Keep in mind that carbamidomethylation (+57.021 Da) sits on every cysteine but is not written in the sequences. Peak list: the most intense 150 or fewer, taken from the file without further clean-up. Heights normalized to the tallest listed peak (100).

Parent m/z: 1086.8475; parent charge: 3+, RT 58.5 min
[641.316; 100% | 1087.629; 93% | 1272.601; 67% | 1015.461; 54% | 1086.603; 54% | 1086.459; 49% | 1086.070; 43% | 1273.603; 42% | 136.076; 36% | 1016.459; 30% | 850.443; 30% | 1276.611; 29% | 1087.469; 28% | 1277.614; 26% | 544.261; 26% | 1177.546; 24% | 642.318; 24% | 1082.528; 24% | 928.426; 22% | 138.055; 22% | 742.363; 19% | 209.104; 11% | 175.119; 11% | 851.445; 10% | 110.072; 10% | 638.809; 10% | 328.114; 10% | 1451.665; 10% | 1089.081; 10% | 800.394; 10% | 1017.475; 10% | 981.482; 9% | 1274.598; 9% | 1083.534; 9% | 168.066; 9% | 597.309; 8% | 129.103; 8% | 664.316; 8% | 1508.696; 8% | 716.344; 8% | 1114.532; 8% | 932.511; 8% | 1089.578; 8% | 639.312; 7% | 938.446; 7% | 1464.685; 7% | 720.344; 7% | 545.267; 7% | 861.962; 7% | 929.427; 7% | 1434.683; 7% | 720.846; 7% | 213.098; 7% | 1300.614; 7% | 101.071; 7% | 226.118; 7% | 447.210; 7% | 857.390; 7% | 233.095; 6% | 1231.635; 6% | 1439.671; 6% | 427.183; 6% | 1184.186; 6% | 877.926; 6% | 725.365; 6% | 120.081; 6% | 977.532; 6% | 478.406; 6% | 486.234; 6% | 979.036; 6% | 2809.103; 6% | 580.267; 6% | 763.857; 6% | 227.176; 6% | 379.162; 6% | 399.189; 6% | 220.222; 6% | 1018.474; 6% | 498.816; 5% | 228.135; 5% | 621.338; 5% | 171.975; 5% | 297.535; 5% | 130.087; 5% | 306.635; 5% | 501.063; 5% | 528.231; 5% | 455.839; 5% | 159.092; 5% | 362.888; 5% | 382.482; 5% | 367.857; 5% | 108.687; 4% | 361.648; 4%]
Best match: MTPPGIQQQTPDDVYSQVGTVSADTPPPHHG via the M+1 peak (90%)
Molecular formula: C140H213N39O49S
Calculated mass: 3256.5095 Da
Share of listed intensity explained: 48%
Protein's organism: Homo sapiens
Precursor neutral mass: 3257.521 Da (M+1 peak)
Annotated peaks:
mz,ion
101.07,Q immonium
110.07,H immonium
136.08,Y immonium
213.10,y2+
228.14,internal QV
233.10,b2+
328.11,internal PDD
379.16,internal YSQ
427.18,internal PDDV
447.21,y4+
544.26,y5+
545.27,y5+ 13C
597.31,b6+
621.34,internal PPGIQQ
641.32,y6+
642.32,y6+ 13C
725.37,b7+
742.36,y7+
857.39,y8+
928.43,y9+
929.43,y9+ 13C
981.48,b9+
1015.46,y10+
1016.46,y10+ 13C
1082.53,b10+
1083.53,b10+ 13C
1114.53,y11+
1272.60,y13+
1273.60,y13+ 13C
1274.60,y13+ 13C2
1276.61,b12-H2O+
1277.61,b12-H2O+ 13C
1464.69,y28++
1508.70,b14+

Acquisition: The sample was prepared from Homo sapiens. Experimental condition: material: kidney tissue; method: LC-MS/MS, Q Exactive HF. Fragmentation was done with HCD.